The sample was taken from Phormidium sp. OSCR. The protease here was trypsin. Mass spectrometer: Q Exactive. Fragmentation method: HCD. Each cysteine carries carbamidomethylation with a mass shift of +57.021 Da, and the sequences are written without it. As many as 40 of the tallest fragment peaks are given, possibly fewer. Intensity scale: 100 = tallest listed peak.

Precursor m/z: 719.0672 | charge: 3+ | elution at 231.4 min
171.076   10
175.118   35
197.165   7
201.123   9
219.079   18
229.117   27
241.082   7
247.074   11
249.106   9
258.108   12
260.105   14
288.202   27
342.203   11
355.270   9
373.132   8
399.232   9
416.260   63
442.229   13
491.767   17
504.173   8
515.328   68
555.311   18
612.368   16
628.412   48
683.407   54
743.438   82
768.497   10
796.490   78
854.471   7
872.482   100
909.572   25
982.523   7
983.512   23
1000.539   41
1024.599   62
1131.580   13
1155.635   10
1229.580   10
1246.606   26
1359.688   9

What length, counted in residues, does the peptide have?
Residues: 18.

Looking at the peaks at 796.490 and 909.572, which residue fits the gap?
Gap 113.082: leucine or isoleucine (L/I), residue mass 113.084.

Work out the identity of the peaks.
175.118,y1
201.123,int(ID-CO)
219.079,int(DM-CO)
229.117,int(ID)
247.074,int(DM)
258.108,int(EQ)
260.105,int(MQ)
288.202,y2
342.203,b6++
355.270,b3
373.132,int(QED)
399.232,y3-NH3
416.260,y3
442.229,int(LEQA)
491.767,y8-H2O++
504.173,int(DMQE)
515.328,y4
612.368,b5
628.412,y5
683.407,b6
743.438,y6
768.497,a7
796.490,b7
854.471,y7-H2O
872.482,y7
909.572,b8
982.523,y8-H2O
983.512,y8-NH3
1000.539,y8
1024.599,b9
1131.580,y9
1155.635,b10
1229.580,y10-NH3
1246.606,y10
1359.688,y11

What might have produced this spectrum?
KILEQAIIDMQEDLVQLR, 0.99

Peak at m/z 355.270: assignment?
What appears at m/z 355.270 is b3, namely the first 3 residues (KIL), charge 1+.